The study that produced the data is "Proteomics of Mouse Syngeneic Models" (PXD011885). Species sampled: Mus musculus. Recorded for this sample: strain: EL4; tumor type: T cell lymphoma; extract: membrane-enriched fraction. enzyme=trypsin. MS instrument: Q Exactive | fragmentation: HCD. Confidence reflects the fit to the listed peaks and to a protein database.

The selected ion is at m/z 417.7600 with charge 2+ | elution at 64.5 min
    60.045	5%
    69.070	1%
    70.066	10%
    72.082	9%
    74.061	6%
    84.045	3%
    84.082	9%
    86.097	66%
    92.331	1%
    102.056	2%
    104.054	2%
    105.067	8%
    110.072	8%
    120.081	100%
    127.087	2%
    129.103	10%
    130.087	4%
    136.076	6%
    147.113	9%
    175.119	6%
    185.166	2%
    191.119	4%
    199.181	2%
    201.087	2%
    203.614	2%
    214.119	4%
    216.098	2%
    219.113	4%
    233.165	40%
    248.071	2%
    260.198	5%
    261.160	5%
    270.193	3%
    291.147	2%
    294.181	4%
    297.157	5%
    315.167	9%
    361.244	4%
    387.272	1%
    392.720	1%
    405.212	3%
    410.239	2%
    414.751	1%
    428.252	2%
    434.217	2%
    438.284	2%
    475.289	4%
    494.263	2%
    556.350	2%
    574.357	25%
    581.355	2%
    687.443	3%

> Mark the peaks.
[(147.113, "y1 +K"), (260.198, "y2 +L"), (361.244, "y3 +T"), (475.289, "y4 +N"), (574.357, "y5 +V"), (687.443, "y6 +I"), (261.160, "b2 +FI"), (129.103, "y1-H2O"), (130.087, "y1-NH3"), (556.350, "y5-H2O"), (233.165, "a2"), (214.119, "int. VN"), (216.098, "int. NT"), (297.157, "int. VNT-H2O"), (315.167, "int. VNT"), (428.252, "int. IVNT"), (72.082, "immonium V"), (74.061, "immonium T"), (84.082, "immonium K-NH3"), (86.097, "immonium L/I"), (120.081, "immonium F")]

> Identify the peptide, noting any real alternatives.
* FIVNTLK (almost certain, 98%)

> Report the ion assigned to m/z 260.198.
m/z 260.198 represents y2, namely the last 2 residues (LK), charge 1+.

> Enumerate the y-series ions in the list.
y1, y2, y3, y4, y5 and y6.

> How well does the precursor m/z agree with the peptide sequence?
The m/z calculates to 417.7578, so the error is +5.2 ppm.